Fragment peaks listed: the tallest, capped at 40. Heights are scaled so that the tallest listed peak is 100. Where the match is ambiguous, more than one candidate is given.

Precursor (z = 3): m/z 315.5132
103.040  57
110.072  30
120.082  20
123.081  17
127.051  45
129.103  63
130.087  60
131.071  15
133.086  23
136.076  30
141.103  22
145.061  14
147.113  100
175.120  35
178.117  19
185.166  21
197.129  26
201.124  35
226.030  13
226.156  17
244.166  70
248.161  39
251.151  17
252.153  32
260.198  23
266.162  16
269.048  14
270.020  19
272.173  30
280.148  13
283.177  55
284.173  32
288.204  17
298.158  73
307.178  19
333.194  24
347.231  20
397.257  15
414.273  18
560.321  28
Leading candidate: GDIVYIHK
Assignment confidence: very high, 98%
Also possible: none
Share of listed intensity explained: 31% | Bonds covered: 4 of 7 | Protein: Vinexin (SORBS3, O60504) | Organism: Homo sapiens | Neutral mass: 943.518 Da
Interpreted peaks:
imm H	110.07
y1-H2O	129.10
y1-NH3	130.09
imm Y	136.08
a2	145.06
y1	147.11
y2-H2O	266.16
y2	284.17
y3	397.26
y4	560.32

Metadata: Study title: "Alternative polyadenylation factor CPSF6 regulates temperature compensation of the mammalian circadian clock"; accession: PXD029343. Taxon: Homo sapiens. Recorded for this sample: strain: U-2 OS; material: cells. Digest: trypsin. The mass spectrometer used was Q Exactive HF, with HCD as the fragmentation method.